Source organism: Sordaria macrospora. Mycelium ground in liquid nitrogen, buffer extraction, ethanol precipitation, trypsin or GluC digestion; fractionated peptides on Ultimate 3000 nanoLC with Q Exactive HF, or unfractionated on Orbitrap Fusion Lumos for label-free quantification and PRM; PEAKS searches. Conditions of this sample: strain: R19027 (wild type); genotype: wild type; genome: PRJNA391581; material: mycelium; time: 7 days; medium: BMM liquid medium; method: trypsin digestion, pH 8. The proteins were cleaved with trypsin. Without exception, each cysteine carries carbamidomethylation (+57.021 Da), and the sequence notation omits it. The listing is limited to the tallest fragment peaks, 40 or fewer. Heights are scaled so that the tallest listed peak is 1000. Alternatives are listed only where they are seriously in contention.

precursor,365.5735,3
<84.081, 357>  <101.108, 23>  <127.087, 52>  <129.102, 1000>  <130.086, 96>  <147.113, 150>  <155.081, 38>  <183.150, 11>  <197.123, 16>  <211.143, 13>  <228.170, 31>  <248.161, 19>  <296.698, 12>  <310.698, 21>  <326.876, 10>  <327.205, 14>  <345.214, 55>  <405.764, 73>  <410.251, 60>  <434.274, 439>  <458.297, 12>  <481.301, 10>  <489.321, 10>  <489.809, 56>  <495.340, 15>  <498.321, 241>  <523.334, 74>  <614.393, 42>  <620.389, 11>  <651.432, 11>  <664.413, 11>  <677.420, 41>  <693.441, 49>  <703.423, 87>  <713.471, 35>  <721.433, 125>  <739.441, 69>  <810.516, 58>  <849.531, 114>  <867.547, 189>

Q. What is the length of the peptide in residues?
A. Peptide length = 10 residues.

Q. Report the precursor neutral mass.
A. 1093.699 Da, the result of (m/z minus 1.00728) times 3.

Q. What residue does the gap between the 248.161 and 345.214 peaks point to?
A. Difference 97.053, in line with proline (P) (residue mass 97.053).

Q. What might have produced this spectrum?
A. VKGPVRLPTK
Reliability: firm

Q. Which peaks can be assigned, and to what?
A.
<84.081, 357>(Imm-K-NH3)  <101.108, 23>(Imm-K)  <127.087, 52>(internal GP-CO)  <129.102, 1000>(y1-H2O)  <130.086, 96>(y1-NH3)  <147.113, 150>(y1)  <155.081, 38>(internal GP)  <183.150, 11>(?)  <197.123, 16>(?)  <211.143, 13>(b2-NH3)  <228.170, 31>(b2)  <248.161, 19>(y2)  <296.698, 12>(?)  <310.698, 21>(b6-NH3++)  <326.876, 10>(?)  <327.205, 14>(y3-H2O)  <345.214, 55>(y3)  <405.764, 73>(y7++)  <410.251, 60>(internal GPVR)  <434.274, 439>(y8++)  <458.297, 12>(y4)  <481.301, 10>(?)  <489.321, 10>(y9-H2O++)  <489.809, 56>(y9-NH3++)  <495.340, 15>(?)  <498.321, 241>(y9++)  <523.334, 74>(?)  <614.393, 42>(y5)  <620.389, 11>(b6-NH3)  <651.432, 11>(?)  <664.413, 11>(internal PVRLPT)  <677.420, 41>(?)  <693.441, 49>(?)  <703.423, 87>(?)  <713.471, 35>(y6)  <721.433, 125>(?)  <739.441, 69>(?)  <810.516, 58>(y7)  <849.531, 114>(y8-H2O)  <867.547, 189>(y8)

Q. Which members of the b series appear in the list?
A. b2.